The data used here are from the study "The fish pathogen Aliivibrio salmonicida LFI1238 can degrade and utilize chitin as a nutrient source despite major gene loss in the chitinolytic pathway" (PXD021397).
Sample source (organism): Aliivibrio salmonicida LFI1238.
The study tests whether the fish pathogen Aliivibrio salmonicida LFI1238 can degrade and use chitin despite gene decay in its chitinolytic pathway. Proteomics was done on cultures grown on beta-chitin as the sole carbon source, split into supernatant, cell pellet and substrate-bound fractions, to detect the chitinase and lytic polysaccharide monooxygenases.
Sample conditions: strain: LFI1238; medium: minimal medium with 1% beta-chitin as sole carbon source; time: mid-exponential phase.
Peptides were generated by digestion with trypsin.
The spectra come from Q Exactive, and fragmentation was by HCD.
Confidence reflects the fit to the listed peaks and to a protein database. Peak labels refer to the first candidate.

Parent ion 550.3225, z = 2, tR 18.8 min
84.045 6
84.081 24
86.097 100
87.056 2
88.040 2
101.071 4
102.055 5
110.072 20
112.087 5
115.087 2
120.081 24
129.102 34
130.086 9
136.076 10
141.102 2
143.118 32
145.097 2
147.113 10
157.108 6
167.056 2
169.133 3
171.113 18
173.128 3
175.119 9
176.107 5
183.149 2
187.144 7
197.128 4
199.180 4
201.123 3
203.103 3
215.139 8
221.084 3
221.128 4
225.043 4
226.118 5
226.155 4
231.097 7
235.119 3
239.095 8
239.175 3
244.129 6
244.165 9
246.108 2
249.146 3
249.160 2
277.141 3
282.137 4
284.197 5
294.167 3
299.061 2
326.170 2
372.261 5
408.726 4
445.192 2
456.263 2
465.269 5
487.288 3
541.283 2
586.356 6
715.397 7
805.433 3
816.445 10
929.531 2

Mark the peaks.
147.113	y1 +K
244.165	y2 +P
372.261	y3 +K
487.288	y4 +D
586.356	y5 +V
715.397	y6 +E
816.445	y7 +T
408.726	y7²⁺
929.531	y8 +L
465.269	y8²⁺
171.113	b2 +GL
284.197	b3 +L
129.102	y1-H2O
130.086	y1-NH3
226.155	y2-H2O
456.263	y8-H2O²⁺
143.118	a2
187.144	LT-CO internal
197.128	LT-H2O internal
203.103	TE-CO internal
215.139	LT internal
231.097	TE internal
244.129	DK internal
445.192	TEVD internal
84.045	Imm-E-H2O
84.081	Imm-K-NH3
86.097	Imm-L/I
88.040	Imm-D
102.055	Imm-E

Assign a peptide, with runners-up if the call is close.
GLLTEVDKPK
Conf.: confident, 99%

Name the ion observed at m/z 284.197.
The m/z 284.197 peak is b3, meaning the first 3 residues (GLL), charge 1+.

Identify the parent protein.
Transporter, BCCT family (VSAL_I1282, B6EK17), residues 518 to 527.

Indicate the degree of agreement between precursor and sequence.
Error in ppm: +1.8 (calculated m/z 550.3215).

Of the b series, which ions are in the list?
b2 and b3.